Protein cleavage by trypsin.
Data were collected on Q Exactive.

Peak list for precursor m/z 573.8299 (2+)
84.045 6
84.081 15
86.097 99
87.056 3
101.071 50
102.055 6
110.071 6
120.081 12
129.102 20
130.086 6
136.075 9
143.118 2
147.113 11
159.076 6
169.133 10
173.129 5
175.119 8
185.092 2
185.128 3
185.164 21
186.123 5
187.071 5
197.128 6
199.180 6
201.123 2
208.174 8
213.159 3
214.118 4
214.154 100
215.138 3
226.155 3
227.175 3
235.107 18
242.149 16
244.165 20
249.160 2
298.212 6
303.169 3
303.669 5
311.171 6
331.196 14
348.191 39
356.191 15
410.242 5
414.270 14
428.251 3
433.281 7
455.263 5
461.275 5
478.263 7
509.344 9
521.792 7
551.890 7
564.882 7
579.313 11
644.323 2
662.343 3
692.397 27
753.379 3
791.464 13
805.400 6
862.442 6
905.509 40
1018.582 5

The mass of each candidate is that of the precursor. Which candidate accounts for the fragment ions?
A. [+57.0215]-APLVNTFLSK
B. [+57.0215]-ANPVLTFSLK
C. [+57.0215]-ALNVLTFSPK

C, sequence [+57.0215]-ALNVLTFSPK. Looking at matched b and y ions, we get 3 for A, 2 for B and 12 for C.

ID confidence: fairly high
Peak labels:
- imm(K-NH3), 84.08
- imm(L/I), 86.10
- imm(N), 87.06
- a_1, 101.07
- imm(F), 120.08
- y_1-H2O, 129.10
- y_1-NH3, 130.09
- y_1, 147.11
- internal-SP, 185.09
- internal-VL-CO, 185.16
- internal-NV-CO, 186.12
- internal-LT-H2O, 197.13
- internal-VL, 213.16
- internal-NV, 214.12
- a_2, 214.15
- internal-LT, 215.14
- y_2-H2O, 226.16
- internal-FS, 235.11
- b_2, 242.15
- y_2, 244.17
- y_3, 331.20
- b_3, 356.19
- internal-NVLT, 428.25
- b_4, 455.26
- internal-VLTF, 461.28
- y_4, 478.26
- y_5, 579.31
- y_6, 692.40
- y_7, 791.46
- y_8, 905.51
- y_9, 1018.58